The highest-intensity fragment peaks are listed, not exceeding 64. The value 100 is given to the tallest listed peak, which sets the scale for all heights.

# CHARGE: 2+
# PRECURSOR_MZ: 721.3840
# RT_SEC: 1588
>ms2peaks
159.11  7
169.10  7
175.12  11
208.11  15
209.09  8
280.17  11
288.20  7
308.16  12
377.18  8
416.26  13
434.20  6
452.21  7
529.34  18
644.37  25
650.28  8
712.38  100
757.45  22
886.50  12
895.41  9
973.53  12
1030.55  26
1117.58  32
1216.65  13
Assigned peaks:
175.12,y1 +R
288.20,y2 +L
416.26,y3 +Q
529.34,y4 +L
644.37,y5 +D
757.45,y6 +I
886.50,y7 +E
973.53,y8 +S
1030.55,y9 +G
1117.58,y10 +S
1216.65,y11 +V
208.11,b2-H2O
209.09,b2-NH3
308.16,b3-NH3
452.21,b5-NH3
895.41,b9-H2O
712.38,p-H2O++
Shortlist:
1) QPVSGSEIDLQLR (confident)
Modified residues: none | Molecular formula: C61H104N18O22 | Mass error: -2.6 ppm | Cleavages seen: 11 of 12 | Observed mass: 1440.753 Da | Cleavage: one end was not made by the enzyme | Order not shown by the fragments: Q1-P2

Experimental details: Sample details: material: biological traces on historical clothing; extract: SDS-PAGE single band, trypsin digest. Digested with trypsin. These spectra were measured on Orbitrap Astral.